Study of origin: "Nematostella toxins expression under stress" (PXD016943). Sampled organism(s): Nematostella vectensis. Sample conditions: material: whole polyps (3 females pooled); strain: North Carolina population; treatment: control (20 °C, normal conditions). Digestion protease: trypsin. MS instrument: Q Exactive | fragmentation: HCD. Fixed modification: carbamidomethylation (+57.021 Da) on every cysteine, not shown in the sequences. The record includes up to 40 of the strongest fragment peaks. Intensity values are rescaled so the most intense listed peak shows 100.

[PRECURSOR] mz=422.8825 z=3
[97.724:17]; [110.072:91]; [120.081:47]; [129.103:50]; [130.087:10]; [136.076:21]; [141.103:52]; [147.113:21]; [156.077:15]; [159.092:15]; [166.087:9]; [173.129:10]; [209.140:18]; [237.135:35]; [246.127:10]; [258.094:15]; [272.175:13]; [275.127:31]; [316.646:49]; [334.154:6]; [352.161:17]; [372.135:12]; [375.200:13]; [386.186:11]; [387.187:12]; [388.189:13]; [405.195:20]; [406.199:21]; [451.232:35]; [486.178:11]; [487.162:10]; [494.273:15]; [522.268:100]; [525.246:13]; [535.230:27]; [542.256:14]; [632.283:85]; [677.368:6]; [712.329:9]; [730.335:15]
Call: HVDVAIPCNNK
Reliability: almost certain, 99%
Next best: none
Modifications: only the fixed ones
Calculated monoisotopic mass: 1265.6187 Da
Share of listed intensity explained: 60%
Bonds covered: 8 of 10
Source protein: Small ribosomal subunit protein uS2 (v1g198553, A7RKS5)
Position in protein: 156-166
Precursor neutral mass: 1265.626 Da
Annotation:
b(5)	522.268
H immonium	110.072
y(5)	632.283
y(1)-H2O	129.103
y(5)++	316.646
b(4)	451.232
b(2)	237.135
y(4)	535.230
y(1)	147.113
a(2)	209.140
b(3)	352.161
a(5)	494.273
y(3)	375.200
internal PCN	372.135
internal PCNN	486.178
y(1)-NH3	130.087
b(3)-H2O	334.154